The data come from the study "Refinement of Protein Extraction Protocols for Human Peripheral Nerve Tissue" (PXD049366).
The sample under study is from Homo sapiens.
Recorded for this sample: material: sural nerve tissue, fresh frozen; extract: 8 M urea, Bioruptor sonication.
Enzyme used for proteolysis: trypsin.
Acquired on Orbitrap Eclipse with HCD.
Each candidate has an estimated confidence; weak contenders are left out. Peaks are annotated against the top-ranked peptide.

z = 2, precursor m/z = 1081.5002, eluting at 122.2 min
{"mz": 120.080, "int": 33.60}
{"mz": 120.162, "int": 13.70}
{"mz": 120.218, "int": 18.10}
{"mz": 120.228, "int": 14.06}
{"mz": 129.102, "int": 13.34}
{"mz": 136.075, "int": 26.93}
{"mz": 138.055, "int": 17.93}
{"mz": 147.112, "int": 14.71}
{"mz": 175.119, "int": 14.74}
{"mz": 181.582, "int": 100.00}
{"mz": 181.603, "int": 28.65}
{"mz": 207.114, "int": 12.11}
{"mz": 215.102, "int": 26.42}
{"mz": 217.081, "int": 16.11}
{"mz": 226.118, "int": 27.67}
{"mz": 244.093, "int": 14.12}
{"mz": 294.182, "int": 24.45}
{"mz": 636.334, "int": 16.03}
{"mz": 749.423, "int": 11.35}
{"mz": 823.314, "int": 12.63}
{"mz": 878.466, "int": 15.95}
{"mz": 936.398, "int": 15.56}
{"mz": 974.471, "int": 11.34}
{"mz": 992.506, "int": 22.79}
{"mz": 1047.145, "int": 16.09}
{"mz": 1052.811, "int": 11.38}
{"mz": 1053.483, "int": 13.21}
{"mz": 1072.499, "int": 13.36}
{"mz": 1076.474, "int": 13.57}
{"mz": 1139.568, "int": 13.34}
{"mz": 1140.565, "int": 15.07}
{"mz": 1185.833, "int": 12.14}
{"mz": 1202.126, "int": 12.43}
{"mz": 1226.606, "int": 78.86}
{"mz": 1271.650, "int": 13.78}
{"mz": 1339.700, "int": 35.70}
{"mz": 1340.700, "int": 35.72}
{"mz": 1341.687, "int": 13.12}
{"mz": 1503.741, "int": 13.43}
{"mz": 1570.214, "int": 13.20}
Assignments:
m/z 147.112: y1 +K
m/z 294.182: y2 +F
m/z 636.334: y5 +NDL
m/z 749.423: y6 +L
m/z 878.466: y7 +E
m/z 992.506: y8 +N
m/z 1139.568: y9 +F
m/z 1226.606: y10 +S
m/z 1339.700: y11 +I
m/z 974.471: y17^2+
m/z 215.102: b2 +VD
m/z 823.314: b8
m/z 936.398: b9 +I
m/z 129.102: y1-H2O
m/z 1072.499: p-H2O^2+
m/z 217.081: int. DT
m/z 244.093: int. NE
m/z 120.080: F immonium
m/z 136.075: Y immonium
m/z 1140.565: y9 13C
m/z 1340.700: y11 13C
Proposed peptide: VDTDGN[+0.9840]GYISFNELNDLFK
Match probability: 80%
Other contenders: none of these, probability 20%